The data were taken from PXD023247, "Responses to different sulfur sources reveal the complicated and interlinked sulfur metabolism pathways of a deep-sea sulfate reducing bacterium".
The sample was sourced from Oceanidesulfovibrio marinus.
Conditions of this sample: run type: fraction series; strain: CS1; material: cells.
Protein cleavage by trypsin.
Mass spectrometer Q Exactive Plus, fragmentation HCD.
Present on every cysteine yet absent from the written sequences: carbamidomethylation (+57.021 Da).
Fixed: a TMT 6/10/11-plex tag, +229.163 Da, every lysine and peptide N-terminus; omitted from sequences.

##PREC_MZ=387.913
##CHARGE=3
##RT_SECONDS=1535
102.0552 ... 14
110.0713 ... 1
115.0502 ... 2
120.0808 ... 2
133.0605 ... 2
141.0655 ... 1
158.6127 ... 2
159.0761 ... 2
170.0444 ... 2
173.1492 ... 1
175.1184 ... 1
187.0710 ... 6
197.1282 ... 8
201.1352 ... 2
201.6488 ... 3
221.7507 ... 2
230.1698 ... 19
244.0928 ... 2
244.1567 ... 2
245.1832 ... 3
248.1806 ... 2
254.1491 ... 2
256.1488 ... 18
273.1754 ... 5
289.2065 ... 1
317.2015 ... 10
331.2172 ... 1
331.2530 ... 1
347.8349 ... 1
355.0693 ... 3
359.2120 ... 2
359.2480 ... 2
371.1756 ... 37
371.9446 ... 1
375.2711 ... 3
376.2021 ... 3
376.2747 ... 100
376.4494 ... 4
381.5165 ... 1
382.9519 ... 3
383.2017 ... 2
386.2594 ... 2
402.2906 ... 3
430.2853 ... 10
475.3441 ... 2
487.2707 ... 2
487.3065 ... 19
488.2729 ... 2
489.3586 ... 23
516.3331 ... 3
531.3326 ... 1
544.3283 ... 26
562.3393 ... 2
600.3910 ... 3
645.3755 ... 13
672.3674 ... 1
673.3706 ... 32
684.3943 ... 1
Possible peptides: {"SLGGEIK": "very strong"}
PTMs: only the fixed ones
Elemental formula: C46[13C]8H94N10[15N]2O15
Theoretical neutral mass: 1160.7171 Da
Source protein: Multidrug transporter (DQK91_16395, A0A6P1ZCX5)
Observed mass: 1160.717 Da
Order taken from the database: none
Interpreted peaks: 376.2747 [y1], 673.3706 [b5], 544.3283 [b4], 489.3586 [y2], 230.1698 [intact tag], 487.3065 [b3], 102.0552 [imm. E], 645.3755 [a5], 430.2853 [b2], 317.2015 [b1], 187.0710 [int. GE], 245.1832 [y2++], 402.2906 [a2], 516.3331 [a4], 600.3910 [y3-H2O], 244.0928 [int. GGE], 359.2480 [y1-NH3], 159.0761 [int. GE-CO], 115.0502 [int. GG], 289.2065 [a1]